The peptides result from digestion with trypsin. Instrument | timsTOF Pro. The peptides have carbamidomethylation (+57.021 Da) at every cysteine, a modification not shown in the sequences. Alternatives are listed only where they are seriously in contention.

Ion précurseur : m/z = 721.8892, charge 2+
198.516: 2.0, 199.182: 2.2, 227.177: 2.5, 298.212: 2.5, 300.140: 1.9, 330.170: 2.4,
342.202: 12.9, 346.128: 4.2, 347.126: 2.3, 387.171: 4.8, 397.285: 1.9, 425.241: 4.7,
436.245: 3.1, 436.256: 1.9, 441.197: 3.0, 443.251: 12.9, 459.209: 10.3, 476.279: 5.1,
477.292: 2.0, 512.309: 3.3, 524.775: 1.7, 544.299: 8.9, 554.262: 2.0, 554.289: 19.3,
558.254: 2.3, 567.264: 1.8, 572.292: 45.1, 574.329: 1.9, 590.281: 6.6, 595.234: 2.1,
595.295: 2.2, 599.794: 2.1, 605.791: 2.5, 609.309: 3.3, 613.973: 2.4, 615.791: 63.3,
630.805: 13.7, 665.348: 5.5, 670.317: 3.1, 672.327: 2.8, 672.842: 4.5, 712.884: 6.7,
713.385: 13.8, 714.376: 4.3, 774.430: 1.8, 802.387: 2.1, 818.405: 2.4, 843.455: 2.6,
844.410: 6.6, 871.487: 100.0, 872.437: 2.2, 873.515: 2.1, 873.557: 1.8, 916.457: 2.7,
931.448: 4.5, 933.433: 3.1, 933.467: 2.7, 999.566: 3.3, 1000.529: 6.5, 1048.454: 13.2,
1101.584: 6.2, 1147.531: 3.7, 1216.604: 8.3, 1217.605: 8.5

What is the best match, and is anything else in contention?
1) ILDTEPGLQESLK (prob. 99%)

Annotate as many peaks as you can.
{"a2": 199.18, "b2": 227.18, "b3": 342.20, "b4-H2O": 425.24, "y8++": 436.25, "b4": 443.25, "int. LDTE": 459.21, "a5": 544.30, "b5": 572.29, "y11-H2O++": 599.79, "y12++": 665.35, "precursor-H2O++": 712.88, "precursor-NH3++": 713.39, "y7": 774.43, "y8": 871.49, "y9": 1000.53, "y10": 1101.58, "y11": 1216.60, "y11 iso1": 1217.61}

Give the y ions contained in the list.
y7, y8, y9, y10, y11 and y12.

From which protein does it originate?
Transmembrane and immunoglobulin domain-containing protein 1 (TMIGD1, Q3T113), residues 41 to 53.